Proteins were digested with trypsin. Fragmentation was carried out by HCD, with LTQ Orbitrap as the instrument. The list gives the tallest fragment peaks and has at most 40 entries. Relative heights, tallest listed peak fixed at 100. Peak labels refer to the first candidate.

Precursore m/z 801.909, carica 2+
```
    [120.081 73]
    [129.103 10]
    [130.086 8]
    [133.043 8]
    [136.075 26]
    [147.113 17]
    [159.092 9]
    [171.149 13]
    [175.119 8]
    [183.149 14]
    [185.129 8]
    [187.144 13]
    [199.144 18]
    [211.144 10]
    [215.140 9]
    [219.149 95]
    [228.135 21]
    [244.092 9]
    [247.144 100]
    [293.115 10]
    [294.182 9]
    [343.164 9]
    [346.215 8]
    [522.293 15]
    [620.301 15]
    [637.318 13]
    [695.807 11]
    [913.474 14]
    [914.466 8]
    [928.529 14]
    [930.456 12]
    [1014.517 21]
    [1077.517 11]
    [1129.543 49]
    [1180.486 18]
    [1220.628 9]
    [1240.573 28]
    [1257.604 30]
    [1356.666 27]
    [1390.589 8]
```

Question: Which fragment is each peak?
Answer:
147.113  y1 +K
522.293  y4 +EFV
637.318  y5 +D
913.474  y7 +IY
1014.517  y8 +T
1129.543  y9 +D
1257.604  y10 +Q
1356.666  y11 +V
247.144  b2 +VF
346.215  b3 +V
129.103  y1-H2O
130.086  y1-NH3
620.301  y5-NH3
1240.573  y10-NH3
219.149  a2
187.144  internal TI-CO
215.140  internal TI
228.135  internal VQ
244.092  internal QD
343.164  internal VQD
120.081  immonium F
136.075  immonium Y

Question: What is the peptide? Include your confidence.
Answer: VFVQDTIYDEFVK
Conf.: high, 98%
Also possible: none in contention

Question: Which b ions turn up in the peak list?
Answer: b2 and b3.